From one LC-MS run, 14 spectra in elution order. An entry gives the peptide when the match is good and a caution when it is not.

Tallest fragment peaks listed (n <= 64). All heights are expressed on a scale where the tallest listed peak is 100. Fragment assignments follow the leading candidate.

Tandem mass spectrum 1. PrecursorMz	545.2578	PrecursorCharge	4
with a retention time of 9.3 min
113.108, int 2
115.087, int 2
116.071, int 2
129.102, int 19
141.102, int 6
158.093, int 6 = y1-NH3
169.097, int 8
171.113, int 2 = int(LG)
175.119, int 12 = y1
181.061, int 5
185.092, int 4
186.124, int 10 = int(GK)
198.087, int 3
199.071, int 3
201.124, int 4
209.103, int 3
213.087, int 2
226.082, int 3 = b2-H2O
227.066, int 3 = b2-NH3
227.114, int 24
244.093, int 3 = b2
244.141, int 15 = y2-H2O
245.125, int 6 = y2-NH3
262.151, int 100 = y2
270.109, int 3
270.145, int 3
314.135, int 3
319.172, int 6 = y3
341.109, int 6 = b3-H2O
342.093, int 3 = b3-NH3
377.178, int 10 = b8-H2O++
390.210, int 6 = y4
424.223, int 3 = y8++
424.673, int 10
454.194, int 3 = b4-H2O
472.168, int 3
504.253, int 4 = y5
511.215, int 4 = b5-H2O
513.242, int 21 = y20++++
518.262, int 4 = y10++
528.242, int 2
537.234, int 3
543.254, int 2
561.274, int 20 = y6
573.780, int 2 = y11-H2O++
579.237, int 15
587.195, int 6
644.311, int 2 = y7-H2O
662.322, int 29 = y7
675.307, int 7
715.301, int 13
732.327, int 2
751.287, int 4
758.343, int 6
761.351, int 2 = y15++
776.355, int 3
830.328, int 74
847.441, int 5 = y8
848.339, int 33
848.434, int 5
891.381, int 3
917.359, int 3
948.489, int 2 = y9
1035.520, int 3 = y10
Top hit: QDDLGKGGNEESTK(cam)TGNAGSR
Confidence: probable
Competing matches: none
Modifications: carbamidomethylation on K14
Molecular formula: C84H140N30O38
Protein: Superoxide dismutase [Cu-Zn] (Sod1, P08228)
Location: 124-144
Order not shown by the fragments: D3-K6, G7-E11

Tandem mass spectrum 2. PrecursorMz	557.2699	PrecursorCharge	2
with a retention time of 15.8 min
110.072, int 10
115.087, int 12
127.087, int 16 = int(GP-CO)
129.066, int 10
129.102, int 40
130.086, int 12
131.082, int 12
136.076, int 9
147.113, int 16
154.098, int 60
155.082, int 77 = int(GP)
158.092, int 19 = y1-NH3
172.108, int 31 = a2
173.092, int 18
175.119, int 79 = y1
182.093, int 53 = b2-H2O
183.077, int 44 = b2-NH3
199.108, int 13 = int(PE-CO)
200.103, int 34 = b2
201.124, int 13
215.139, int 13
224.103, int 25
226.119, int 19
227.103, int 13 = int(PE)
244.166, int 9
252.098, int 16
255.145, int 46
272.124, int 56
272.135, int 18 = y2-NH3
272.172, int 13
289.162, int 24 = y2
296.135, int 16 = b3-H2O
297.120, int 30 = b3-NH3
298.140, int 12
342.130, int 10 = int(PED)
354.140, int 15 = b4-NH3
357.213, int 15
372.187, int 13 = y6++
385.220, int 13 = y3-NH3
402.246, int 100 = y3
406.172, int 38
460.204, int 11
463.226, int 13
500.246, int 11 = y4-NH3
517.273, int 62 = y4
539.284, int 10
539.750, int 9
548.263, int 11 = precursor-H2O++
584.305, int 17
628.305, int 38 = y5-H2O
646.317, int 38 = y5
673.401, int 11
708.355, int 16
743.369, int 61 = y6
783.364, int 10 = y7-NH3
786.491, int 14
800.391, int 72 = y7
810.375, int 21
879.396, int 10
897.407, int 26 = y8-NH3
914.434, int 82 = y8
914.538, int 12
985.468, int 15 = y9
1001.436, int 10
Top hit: QANGPEDLNR
Confidence: confident
Competing matches: none
Modifications: none
Molecular formula: C44H72N16O18
Protein: Destrin (Dstn, Q9R0P5)
Location: 136-145
Order not shown by the fragments: none

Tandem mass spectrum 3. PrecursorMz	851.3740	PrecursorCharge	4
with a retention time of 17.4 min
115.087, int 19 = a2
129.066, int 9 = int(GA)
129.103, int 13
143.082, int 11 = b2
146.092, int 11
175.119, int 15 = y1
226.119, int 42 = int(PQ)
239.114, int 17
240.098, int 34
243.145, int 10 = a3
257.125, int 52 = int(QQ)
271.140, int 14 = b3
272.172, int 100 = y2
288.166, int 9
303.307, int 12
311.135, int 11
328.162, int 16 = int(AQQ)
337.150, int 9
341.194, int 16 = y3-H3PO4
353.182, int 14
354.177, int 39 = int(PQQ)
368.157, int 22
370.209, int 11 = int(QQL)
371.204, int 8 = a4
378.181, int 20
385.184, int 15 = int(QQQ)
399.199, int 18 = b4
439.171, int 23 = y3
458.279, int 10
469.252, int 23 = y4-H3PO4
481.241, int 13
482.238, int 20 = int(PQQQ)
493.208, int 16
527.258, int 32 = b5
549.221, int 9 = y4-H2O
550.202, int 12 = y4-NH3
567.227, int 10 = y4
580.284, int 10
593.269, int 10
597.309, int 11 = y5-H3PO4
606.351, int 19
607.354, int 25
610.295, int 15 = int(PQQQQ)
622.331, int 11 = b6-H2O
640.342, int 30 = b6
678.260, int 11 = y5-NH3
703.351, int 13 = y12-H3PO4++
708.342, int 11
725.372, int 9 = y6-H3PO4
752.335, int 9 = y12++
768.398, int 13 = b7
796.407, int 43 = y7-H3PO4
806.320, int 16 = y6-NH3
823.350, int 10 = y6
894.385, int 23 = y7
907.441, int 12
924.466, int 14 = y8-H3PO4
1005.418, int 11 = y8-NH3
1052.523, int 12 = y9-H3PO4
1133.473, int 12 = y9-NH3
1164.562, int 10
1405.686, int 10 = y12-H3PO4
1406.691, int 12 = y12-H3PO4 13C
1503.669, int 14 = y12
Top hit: AAQQQLQQDSGGGGGGGGGAGC(cam)PQQQQAQQQS(ph)PR
Confidence: probable
Competing matches: none
Modifications: carbamidomethylation on C22 and phosphorylation on S32
Molecular formula: C129H209N50O55PS
Protein: Homeobox protein Nkx-2.1 (Nkx2-1, P50220)
Location: 224-257
Order not shown by the fragments: Q8-C22, P23-Q27

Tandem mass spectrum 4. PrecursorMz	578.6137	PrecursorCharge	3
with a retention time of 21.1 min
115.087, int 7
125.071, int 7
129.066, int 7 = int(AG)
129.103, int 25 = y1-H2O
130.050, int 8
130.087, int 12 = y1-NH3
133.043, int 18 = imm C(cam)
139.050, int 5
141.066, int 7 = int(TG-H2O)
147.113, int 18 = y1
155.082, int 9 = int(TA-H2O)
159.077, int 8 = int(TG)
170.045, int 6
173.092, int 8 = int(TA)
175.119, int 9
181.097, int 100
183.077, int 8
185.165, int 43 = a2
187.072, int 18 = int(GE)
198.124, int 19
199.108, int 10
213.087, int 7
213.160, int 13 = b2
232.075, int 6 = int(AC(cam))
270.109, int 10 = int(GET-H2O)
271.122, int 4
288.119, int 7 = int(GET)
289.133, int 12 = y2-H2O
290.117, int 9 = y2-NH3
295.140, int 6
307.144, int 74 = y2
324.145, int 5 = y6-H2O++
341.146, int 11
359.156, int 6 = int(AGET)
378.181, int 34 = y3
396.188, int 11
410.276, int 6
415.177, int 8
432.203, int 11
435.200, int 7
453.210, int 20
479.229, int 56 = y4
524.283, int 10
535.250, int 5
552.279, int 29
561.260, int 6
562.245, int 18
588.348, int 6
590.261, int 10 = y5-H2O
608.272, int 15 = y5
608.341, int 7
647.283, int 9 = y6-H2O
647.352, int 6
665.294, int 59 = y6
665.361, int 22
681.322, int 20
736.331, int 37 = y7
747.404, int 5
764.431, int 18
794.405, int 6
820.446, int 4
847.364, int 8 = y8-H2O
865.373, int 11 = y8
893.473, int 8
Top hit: VLPM(cam)NTGVEAGETAC(cam)K
Confidence: unlikely
Competing matches: (cam)-VLPMNTGVEAGETAC(cam)K (unlikely)

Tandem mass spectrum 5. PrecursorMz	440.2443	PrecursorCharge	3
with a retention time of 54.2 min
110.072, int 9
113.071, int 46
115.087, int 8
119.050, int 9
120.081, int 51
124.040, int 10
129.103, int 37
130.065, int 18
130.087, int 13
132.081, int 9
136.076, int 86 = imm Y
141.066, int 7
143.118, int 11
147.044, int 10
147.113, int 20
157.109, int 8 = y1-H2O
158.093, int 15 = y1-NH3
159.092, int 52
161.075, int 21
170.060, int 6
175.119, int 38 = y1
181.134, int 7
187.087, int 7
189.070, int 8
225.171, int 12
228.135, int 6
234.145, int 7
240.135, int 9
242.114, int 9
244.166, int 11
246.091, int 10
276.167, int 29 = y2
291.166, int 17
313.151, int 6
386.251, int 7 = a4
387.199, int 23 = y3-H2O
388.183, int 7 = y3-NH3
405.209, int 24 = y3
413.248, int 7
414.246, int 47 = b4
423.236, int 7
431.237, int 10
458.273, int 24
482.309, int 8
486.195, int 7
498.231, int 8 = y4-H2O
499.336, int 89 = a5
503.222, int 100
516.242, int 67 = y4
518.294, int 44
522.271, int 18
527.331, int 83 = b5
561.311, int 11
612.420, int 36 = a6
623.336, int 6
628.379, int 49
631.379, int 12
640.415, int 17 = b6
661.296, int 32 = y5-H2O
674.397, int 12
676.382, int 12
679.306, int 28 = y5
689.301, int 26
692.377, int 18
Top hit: RISGLIYE(-h2o)ETR
Confidence: probable
Competing matches: none
Modifications: dehydration on E8
Molecular formula: C58H95N17O18
Order not shown by the fragments: R1-G4

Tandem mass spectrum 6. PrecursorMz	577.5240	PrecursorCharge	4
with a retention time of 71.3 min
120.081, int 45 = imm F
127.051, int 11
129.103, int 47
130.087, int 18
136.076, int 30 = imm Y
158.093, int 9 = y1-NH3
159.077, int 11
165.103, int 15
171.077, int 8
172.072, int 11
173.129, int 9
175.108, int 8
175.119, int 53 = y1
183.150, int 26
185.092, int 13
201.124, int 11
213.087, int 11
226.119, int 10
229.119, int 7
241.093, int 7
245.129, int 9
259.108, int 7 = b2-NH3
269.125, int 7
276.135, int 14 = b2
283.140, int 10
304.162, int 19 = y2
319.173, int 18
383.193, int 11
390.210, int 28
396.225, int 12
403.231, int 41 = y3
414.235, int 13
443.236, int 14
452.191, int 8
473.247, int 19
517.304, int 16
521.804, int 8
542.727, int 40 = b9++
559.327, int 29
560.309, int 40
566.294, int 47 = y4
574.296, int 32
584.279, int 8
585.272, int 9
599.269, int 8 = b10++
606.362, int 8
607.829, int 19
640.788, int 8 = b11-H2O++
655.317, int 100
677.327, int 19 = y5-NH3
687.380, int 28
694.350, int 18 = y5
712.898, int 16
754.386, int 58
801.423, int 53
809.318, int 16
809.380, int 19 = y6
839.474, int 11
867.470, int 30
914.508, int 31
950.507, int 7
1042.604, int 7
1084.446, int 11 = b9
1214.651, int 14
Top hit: FQSSHH(cam)STDITSLDQYVER
Confidence: unlikely
Competing matches: FQSSH(cam)HSTDITSLDQYVER (unlikely)

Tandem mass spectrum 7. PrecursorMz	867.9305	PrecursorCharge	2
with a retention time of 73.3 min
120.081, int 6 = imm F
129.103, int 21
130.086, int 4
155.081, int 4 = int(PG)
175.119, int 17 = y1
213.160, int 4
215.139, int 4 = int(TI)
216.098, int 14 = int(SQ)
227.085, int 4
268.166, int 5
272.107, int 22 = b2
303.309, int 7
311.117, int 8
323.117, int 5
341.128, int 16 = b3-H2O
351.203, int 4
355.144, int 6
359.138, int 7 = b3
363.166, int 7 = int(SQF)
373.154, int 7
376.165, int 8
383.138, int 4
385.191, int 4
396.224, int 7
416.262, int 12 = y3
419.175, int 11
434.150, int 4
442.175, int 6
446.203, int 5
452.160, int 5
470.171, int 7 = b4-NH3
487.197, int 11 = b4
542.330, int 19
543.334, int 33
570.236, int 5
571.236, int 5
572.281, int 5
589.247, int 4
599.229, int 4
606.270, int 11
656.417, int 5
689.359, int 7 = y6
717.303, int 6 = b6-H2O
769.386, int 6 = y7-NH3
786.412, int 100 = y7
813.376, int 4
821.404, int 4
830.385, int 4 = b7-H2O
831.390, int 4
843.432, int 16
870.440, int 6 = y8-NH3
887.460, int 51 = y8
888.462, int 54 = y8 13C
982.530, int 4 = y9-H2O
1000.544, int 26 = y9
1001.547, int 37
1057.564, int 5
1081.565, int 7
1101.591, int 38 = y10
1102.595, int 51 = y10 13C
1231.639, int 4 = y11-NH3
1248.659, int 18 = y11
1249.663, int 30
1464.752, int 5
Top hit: C(pyrocam)KSQFTITPGSEQIR
Confidence: likely
Competing matches: none

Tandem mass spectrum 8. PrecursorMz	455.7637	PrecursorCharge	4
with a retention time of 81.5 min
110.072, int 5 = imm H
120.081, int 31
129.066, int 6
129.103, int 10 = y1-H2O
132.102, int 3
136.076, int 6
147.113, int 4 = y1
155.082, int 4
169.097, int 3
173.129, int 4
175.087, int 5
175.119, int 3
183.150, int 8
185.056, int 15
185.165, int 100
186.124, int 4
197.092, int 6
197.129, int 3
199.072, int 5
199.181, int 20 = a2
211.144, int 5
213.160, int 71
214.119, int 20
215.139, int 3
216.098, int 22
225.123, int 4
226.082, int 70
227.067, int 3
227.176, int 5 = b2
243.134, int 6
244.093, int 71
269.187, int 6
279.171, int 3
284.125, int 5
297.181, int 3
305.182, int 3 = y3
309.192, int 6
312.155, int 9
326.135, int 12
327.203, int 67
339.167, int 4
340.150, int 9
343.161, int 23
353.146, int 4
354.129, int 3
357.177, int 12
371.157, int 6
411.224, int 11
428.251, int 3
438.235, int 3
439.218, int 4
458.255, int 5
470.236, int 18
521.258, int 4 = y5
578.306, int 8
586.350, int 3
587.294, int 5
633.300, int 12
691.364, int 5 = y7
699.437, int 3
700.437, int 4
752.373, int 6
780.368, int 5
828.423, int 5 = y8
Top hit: LLLPGELAK(cam)HAVSEGTK
Confidence: unlikely
Competing matches: none

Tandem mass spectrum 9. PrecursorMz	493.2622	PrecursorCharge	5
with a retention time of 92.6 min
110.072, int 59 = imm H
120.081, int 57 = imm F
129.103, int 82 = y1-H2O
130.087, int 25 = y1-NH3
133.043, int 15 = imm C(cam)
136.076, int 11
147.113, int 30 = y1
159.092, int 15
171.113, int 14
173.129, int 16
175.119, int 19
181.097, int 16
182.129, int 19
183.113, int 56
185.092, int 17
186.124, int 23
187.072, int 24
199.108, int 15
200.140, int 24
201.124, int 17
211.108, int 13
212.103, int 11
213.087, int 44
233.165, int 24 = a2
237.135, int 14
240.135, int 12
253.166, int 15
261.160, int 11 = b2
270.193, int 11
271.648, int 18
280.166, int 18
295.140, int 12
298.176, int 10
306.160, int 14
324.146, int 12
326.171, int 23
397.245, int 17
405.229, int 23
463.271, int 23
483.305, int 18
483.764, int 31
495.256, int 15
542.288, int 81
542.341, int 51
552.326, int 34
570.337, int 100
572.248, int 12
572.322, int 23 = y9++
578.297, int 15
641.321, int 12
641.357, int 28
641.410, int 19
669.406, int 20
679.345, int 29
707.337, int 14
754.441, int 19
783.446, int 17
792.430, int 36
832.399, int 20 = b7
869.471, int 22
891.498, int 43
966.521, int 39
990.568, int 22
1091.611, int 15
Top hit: LFTFHADIC(cam)TLPDTEKQIK(cam)K
Confidence: unlikely
Competing matches: LFTFHADIC(cam)TLPDTEK(cam)QIKK (unlikely)

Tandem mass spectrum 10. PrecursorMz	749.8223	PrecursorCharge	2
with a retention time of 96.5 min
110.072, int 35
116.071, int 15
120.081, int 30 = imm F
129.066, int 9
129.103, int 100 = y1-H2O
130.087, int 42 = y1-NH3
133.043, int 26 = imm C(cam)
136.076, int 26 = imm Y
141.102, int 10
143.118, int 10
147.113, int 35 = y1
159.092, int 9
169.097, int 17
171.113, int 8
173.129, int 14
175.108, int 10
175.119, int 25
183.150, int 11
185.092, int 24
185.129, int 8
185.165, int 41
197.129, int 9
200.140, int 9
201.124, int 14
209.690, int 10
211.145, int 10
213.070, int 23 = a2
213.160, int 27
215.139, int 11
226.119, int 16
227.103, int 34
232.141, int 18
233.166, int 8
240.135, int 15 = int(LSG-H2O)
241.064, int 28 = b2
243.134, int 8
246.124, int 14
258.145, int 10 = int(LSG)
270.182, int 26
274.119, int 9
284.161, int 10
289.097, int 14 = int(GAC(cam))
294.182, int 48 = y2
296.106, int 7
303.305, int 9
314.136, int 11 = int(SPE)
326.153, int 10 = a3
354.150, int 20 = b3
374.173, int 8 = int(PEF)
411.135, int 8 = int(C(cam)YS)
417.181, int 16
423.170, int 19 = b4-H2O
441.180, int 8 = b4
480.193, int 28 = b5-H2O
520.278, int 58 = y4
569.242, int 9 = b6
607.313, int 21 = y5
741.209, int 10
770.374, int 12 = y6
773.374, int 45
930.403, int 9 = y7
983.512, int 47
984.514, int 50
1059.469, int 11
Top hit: C(pyrocam)PLSGAC(cam)YSPEFK
Confidence: likely
Competing matches: none

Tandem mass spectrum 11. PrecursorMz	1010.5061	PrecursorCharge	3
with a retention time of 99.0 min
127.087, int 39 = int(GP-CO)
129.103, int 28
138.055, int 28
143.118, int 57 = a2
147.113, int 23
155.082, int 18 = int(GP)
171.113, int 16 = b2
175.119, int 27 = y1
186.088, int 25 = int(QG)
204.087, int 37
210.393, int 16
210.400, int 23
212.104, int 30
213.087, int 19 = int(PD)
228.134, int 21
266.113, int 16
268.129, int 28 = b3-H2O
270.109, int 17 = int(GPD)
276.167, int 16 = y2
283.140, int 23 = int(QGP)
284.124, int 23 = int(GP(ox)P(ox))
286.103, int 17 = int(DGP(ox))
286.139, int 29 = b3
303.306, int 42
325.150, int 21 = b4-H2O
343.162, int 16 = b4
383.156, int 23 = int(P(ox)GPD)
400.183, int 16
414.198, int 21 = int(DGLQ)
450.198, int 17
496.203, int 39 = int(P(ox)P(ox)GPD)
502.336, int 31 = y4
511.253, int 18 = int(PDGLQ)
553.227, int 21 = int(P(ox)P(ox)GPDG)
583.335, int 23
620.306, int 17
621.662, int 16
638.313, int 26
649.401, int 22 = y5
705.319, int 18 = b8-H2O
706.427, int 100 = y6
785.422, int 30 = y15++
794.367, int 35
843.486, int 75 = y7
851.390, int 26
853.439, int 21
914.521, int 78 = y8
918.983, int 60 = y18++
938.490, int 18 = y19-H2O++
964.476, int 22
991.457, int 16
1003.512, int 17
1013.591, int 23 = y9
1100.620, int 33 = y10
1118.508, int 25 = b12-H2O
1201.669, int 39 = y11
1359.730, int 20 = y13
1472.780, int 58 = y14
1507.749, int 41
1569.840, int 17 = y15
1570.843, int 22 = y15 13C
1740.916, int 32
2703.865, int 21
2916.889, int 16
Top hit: GLDGP(ox)P(ox)GPDGLQGPP(ox)GPP(ox)GTTSVAHGFLITR
Confidence: unlikely
Competing matches: GLDGPP(ox)GP(ox)DGLQGPP(ox)GPP(ox)GTTSVAHGFLITR (unlikely)

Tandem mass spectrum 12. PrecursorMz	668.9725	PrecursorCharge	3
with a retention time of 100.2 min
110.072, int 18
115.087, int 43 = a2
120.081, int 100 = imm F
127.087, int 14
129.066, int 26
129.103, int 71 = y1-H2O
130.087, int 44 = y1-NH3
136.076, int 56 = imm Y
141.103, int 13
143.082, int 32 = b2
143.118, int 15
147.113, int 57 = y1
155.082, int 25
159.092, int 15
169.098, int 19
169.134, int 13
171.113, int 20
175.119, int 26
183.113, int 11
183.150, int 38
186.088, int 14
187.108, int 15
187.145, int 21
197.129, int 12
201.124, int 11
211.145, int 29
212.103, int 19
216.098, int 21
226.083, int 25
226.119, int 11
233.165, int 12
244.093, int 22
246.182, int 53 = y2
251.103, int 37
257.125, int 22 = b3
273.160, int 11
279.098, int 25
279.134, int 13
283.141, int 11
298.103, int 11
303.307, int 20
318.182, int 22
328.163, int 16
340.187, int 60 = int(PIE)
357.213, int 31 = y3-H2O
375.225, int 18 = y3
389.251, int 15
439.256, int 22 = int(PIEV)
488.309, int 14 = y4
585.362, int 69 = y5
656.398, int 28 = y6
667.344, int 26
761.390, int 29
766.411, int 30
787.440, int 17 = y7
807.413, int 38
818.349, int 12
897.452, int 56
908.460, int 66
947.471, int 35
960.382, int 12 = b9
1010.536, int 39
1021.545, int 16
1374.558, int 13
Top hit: AANEAGYFNEEMAPIEVK with a sodium ion in place of a proton (+21.982 Da); the site is not settled
Confidence: probable
Competing matches: none
Protein: 3-ketoacyl-CoA thiolase, mitochondrial (Acaa2, Q8BWT1)
Location: 192-209

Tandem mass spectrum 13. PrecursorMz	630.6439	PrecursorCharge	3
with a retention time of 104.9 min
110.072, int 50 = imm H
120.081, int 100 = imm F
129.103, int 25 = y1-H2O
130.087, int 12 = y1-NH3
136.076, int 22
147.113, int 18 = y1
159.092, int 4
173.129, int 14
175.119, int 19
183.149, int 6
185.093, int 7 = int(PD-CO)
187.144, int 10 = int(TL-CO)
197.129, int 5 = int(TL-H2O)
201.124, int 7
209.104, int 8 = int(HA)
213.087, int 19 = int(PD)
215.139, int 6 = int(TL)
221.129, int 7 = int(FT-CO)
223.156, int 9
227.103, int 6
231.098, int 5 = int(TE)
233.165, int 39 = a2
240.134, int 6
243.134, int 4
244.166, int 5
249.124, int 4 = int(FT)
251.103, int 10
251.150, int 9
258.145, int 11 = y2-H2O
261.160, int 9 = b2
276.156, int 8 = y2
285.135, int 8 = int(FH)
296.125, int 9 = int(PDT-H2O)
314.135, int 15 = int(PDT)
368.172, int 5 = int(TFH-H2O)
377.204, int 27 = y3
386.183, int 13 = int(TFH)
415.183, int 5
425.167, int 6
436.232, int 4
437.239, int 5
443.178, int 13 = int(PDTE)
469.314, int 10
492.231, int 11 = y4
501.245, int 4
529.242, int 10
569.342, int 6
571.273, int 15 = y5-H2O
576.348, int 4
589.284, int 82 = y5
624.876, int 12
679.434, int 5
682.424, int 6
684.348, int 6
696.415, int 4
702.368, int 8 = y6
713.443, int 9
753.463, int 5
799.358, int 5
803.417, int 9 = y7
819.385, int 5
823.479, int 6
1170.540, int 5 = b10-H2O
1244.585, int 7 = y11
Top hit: LFTFHAD(-h2o)IC(cam)TLPDTEK
Confidence: likely
Competing matches: LFT(-h2o)FHADIC(cam)TLPDTEK (unlikely)
Protein: Albumin (ALB, P02769)
Location: 529-544

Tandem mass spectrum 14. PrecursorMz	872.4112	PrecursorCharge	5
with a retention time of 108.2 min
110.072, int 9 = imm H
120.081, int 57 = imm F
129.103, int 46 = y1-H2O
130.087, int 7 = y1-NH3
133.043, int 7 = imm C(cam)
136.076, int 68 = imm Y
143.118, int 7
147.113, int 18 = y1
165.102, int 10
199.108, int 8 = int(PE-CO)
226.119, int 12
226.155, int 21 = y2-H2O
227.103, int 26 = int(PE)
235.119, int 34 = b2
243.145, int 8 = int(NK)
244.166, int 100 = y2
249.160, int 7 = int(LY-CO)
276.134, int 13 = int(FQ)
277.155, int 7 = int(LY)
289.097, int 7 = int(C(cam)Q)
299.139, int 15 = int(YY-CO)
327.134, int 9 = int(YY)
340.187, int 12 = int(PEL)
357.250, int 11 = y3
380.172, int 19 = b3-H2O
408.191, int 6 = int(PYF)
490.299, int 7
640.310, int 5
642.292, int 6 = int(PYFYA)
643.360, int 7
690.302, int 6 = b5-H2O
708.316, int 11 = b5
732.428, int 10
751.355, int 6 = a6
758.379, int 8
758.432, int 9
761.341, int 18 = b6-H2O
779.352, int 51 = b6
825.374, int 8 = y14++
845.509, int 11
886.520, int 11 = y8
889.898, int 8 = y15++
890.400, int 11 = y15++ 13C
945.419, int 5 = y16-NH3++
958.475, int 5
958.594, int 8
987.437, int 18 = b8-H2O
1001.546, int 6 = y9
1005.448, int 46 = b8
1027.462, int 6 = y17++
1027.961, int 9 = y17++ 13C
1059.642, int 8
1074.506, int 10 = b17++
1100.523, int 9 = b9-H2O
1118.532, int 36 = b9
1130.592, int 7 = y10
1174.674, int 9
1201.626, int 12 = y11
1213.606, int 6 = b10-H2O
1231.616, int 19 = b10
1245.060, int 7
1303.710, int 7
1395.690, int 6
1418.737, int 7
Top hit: HPYFYAPELLYYANKYNGVFQEC(cam)C(cam)QAEDKGAC(cam)LLPK as its M+1 isotope
Confidence: possible
Competing matches: HPYFYAPELLYYANKYN(deam)GVFQEC(cam)C(cam)QAEDKGAC(cam)LLPK (unlikely); HPYFYAPELLYYAN(deam)KYNGVFQEC(cam)C(cam)QAEDKGAC(cam)LLPK (unlikely)
Protein: Albumin (ALB, P02769)
Location: 169-204

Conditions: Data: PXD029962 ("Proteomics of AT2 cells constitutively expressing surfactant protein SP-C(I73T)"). Origin (species): Mus musculus. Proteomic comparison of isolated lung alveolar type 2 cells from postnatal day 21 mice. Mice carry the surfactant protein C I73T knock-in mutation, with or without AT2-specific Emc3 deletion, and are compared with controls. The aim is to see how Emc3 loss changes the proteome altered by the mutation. Recorded for this sample: strain: C57BL/6J; material: isolated lung alveolar type 2 cells; genotype: Sftpc I73T knock-in (I73T/CreERT). Proteins were proteolysed with trypsin. MS instrument: Q Exactive HF | fragmentation: HCD.